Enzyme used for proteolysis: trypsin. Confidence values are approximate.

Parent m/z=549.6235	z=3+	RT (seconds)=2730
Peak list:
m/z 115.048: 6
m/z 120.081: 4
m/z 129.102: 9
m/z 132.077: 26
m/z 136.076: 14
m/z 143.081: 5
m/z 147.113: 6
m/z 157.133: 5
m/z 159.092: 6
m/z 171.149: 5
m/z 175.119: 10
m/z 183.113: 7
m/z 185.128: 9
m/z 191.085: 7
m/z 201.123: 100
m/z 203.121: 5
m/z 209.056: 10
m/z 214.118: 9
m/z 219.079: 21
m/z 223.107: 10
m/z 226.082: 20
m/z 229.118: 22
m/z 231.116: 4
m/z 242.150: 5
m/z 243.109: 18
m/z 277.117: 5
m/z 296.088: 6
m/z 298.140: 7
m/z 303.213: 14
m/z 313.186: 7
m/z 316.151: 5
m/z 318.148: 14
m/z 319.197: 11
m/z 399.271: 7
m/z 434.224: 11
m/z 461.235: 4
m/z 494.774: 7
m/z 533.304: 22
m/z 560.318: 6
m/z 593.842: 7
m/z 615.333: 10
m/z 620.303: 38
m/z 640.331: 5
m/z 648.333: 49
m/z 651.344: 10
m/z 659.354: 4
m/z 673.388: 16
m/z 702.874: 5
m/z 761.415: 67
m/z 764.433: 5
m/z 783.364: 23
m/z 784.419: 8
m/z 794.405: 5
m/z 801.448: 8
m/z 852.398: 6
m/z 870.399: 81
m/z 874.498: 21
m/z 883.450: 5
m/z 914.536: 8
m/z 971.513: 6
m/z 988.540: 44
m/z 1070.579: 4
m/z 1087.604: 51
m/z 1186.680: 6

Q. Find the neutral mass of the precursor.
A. 1645.849 Da, the result of (m/z minus 1.00728) times 3.

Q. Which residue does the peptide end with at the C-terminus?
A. R, arginine.

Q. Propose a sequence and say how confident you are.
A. NQSMVVNILDTEKR [99%]

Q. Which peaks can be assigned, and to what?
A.
m/z 175.119: y1
m/z 226.082: b2-NH3
m/z 243.109: b2
m/z 303.213: y2
m/z 313.186: internal VVN
m/z 316.151: y5-NH3(2+)
m/z 318.148: internal SMV
m/z 494.774: y8(2+)
m/z 533.304: y4
m/z 593.842: y10(2+)
m/z 648.333: y5
m/z 659.354: y11(2+)
m/z 702.874: y12(2+)
m/z 761.415: y6
m/z 874.498: y7
m/z 971.513: y8-NH3
m/z 988.540: y8
m/z 1070.579: y9-NH3
m/z 1087.604: y9
m/z 1186.680: y10
Probable co-eluting peptide: DLSYWDTAK (2+), giving y1 147.113, b2 229.118, y3 319.197, y4 434.224, y5 620.303, y6 783.364, y7 870.399